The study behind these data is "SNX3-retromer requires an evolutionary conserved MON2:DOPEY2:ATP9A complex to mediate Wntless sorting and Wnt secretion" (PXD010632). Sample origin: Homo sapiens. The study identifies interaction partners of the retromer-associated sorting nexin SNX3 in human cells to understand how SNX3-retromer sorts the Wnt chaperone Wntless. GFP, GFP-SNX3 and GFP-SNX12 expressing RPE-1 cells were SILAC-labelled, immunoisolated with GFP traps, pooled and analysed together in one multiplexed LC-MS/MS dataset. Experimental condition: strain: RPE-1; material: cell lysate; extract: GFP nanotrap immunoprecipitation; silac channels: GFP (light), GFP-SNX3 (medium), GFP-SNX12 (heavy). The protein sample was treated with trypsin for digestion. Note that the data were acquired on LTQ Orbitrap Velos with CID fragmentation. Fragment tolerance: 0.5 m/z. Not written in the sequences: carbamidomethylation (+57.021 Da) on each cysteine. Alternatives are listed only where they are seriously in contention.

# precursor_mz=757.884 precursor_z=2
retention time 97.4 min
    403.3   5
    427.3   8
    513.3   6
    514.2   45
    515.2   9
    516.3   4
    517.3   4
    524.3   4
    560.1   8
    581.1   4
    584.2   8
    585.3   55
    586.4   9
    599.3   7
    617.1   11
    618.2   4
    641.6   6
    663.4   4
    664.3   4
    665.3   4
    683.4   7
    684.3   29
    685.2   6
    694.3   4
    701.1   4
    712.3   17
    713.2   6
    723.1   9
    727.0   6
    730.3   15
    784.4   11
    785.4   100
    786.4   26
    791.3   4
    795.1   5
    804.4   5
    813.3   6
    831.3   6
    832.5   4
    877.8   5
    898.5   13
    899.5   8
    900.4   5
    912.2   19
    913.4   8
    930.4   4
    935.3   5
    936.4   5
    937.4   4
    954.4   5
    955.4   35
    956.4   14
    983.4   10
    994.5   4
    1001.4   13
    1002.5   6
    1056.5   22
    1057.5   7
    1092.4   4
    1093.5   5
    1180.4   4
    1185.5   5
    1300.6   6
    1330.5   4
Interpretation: DVDETGITVASLER[Label:13C(6)15N(4)] (prob. 0.99)
PTMs: a heavy SILAC label on R14; Elemental formula: C56[13C]6H105N13[15N]4O26; Monoisotopic mass: 1513.7499 Da; Explained intensity: 73%; Bond coverage: 10 of 13; Protein match: Zinc finger CCCH domain-containing protein 15 (ZC3H15, Q8WU90); Organism: Homo sapiens; Residues whose order the peaks leave open: D1-V2, D3-E4, L12-E13
Marked peaks:
427.3 → y3+
514.2 → y4+
585.3 → y5+
684.3 → y6+
785.4 → y7+
898.5 → y8+
955.4 → y9+
1056.5 → y10+
1300.6 → y12+
560.1 → b5+
617.1 → b6+
730.3 → b7+
831.3 → b8+
930.4 → b9+
1001.4 → b10+
1330.5 → b13+
599.3 → b6-H2O+
712.3 → b7-H2O+
813.3 → b8-H2O+
983.4 → b10-H2O+
515.2 → y4+ iso1
586.4 → y5+ iso1
618.2 → b6+ iso1
685.2 → y6+ iso1
713.2 → b7-H2O+ iso1
786.4 → y7+ iso1
832.5 → b8+ iso1
899.5 → y8+ iso1
956.4 → y9+ iso1
1002.5 → b10+ iso1
1057.5 → y10+ iso1